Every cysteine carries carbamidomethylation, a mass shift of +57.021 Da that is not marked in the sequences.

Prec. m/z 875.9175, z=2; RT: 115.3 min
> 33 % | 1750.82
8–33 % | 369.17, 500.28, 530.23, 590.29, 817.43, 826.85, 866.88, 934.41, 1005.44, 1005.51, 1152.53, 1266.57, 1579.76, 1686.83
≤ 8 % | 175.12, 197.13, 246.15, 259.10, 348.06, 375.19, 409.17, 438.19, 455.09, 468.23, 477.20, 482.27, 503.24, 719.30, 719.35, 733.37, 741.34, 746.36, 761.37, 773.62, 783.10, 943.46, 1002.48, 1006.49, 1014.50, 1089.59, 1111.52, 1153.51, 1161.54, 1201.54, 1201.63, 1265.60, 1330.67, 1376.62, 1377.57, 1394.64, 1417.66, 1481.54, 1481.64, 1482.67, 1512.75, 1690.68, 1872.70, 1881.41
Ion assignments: p = 1750.82, y9 = 934.41, y10 = 1005.44, y5 = 590.29, b8 = 817.43, y14 = 1481.64, y14^2 = 741.34, b7 = 746.36, y2 = 246.15, b5-H2O = 468.23, y10^2 = 503.24, b12 = 1161.54, b14 = 1376.62, y1 = 175.12, y3 = 375.19, int(SELM(+15.99)) = 477.20, b10-H2O = 943.46, b11-H2O = 1014.50, y12 = 1265.60, y13-NH3 = 1377.57, y13 = 1394.64
Assignment: AVVSELM(+15.99)AGSAESQEAR (prob. 0.99)
Modifications: oxidation on M7
Molecular formula: C70H119N21O29S
Bonds covered: 9 of 16
Measured neutral mass: 1749.820 Da
Residues the ladder does not order: A1-V3, L6-M7, G9-E12, S13-Q14

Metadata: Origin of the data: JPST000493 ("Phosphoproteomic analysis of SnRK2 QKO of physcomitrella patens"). Experimental condition: organism: Physcomitrella patens. Digestion was done with trypsin. Spectra were acquired on TripleTOF 5600.